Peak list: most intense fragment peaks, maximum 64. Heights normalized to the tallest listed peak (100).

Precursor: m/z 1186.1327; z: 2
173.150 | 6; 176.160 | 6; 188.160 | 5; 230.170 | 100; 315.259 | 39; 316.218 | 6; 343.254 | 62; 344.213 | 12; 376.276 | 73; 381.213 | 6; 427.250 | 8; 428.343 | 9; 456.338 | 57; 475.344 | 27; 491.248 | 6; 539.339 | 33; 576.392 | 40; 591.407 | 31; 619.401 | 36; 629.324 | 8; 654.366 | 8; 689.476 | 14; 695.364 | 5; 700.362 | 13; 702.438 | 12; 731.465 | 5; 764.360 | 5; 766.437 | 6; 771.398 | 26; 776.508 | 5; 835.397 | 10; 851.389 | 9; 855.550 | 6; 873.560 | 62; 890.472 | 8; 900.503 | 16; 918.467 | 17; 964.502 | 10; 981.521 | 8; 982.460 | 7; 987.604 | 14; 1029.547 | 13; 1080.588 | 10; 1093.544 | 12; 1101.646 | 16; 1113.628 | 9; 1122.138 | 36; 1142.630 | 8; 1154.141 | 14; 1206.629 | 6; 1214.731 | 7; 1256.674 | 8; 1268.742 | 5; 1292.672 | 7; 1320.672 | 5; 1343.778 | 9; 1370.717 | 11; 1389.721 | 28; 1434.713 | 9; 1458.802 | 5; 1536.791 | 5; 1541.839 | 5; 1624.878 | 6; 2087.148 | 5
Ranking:
* (+229.16)-ILYM(+15.99)M(+15.99)DEINNPSLTVK(+229.16) 99%
Mass error: -3.0 ppm | Share of listed intensity explained: 64% | Cleavages seen: 15 of 15 | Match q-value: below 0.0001 | Neutral mass: 2370.251 Da | Residues whose order the peaks leave open: none
Interpreted peaks:
173.150 | 6 (unknown); 176.160 | 6 (unknown); 188.160 | 5 (unknown); 230.170 | 100 (tag ion); 315.259 | 39 (a1); 316.218 | 6 (unknown); 343.254 | 62 (b1); 344.213 | 12 (unknown); 376.276 | 73 (y1); 381.213 | 6 (unknown); 427.250 | 8 (unknown); 428.343 | 9 (a2); 456.338 | 57 (b2); 475.344 | 27 (y2); 491.248 | 6 (unknown); 539.339 | 33 (unknown); 576.392 | 40 (y3); 591.407 | 31 (a3); 619.401 | 36 (b3); 629.324 | 8 (unknown); 654.366 | 8 (unknown); 689.476 | 14 (y4); 695.364 | 5 (unknown); 700.362 | 13 (unknown); 702.438 | 12 (b4-CH4SO); 731.465 | 5 (unknown); 764.360 | 5 (unknown); 766.437 | 6 (b4); 771.398 | 26 (unknown); 776.508 | 5 (y5); 835.397 | 10 (unknown); 851.389 | 9 (unknown); 855.550 | 6 (y6-H2O); 873.560 | 62 (y6); 890.472 | 8 (unknown); 900.503 | 16 (unknown); 918.467 | 17 (unknown); 964.502 | 10 (b6-CH4SO); 981.521 | 8 (unknown); 982.460 | 7 (unknown); 987.604 | 14 (y7); 1029.547 | 13 (unknown); 1080.588 | 10 (unknown); 1093.544 | 12 (b7-CH4SO); 1101.646 | 16 (y8); 1113.628 | 9 (unknown); 1122.138 | 36 (unknown); 1142.630 | 8 (unknown); 1154.141 | 14 (parent-CH4SO 2+); 1206.629 | 6 (b8-CH4SO); 1214.731 | 7 (y9); 1256.674 | 8 (unknown); 1268.742 | 5 (unknown); 1292.672 | 7 (unknown); 1320.672 | 5 (b9-CH4SO); 1343.778 | 9 (y10); 1370.717 | 11 (unknown); 1389.721 | 28 (unknown); 1434.713 | 9 (b10-CH4SO); 1458.802 | 5 (y11); 1536.791 | 5 (unknown); 1541.839 | 5 (y12-CH4SO); 1624.878 | 6 (unknown); 2087.148 | 5 (unknown)

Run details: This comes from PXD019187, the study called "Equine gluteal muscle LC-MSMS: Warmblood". Taxon: Equus caballus. Digestion enzyme: trypsin. Source instrument: Q Exactive HF.